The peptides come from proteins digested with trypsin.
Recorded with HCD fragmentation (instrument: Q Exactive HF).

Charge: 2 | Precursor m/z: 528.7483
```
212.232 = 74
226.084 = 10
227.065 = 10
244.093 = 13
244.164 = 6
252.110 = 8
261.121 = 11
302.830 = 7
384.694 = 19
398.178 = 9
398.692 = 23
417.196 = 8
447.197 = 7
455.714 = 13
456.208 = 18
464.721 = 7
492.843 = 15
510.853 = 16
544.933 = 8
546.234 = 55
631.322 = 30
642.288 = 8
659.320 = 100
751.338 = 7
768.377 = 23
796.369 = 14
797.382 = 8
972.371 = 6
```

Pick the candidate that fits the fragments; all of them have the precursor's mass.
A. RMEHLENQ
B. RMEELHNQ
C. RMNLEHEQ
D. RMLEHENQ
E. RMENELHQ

B, peptide RMEELHNQ. The matched b and y ions number 5 for A, 8 for B, 1 for C, 4 for D and 2 for E.

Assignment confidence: near certain, 99%
What each peak is:
y2	261.121
y3	398.178
b3	417.196
b4	546.234
b5	659.320
b6	796.369
b6^2	398.692
b7^2	455.714
y2-NH3	244.093
y6-H2O	751.338
b5-NH3	642.288
b7-NH3^2	447.197
a5	631.322
a6	768.377
int. HN	252.110